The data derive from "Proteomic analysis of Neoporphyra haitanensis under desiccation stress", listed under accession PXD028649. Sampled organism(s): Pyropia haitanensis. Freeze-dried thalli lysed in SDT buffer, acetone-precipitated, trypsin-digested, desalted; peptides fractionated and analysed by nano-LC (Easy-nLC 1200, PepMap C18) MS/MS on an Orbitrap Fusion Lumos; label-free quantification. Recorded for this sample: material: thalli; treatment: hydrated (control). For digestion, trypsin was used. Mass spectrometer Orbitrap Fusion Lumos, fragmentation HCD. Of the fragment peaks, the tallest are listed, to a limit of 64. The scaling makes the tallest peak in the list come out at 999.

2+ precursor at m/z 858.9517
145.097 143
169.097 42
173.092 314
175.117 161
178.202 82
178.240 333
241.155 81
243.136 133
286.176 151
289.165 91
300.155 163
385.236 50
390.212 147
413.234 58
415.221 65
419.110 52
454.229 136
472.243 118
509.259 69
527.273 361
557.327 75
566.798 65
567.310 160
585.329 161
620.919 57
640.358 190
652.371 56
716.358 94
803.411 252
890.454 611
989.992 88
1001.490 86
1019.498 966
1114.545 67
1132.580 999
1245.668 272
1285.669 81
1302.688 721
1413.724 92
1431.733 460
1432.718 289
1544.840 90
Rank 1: TALEGLLESYIHTGGR, 80%; else TAIEGLLESYIHTGGR, 20%
These differ only by I and L, which have the same mass.
Neutral mass: 1715.889 Da
Fragment assignments, taking the likeliest candidate:
y1+ 175.12
y3+ 289.17
y4+ 390.21
y5+ 527.27
y6+ 640.36
y7+ 803.41
y8+ 890.45
y9+ 1019.50
y10+ 1132.58
y10++ 566.80
y11+ 1245.67
y12+ 1302.69
y13+ 1431.73
y13++ 716.36
b2+ 173.09
b3+ 286.18
b4+ 415.22
b5+ 472.24
b6+ 585.33
y5-H2O+ 509.26
y9-H2O+ 1001.49
y12-NH3+ 1285.67
y13-H2O+ 1413.72
b5-H2O+ 454.23
b6-H2O+ 567.31
a2+ 145.10
int. LE 243.14
int. LEG 300.16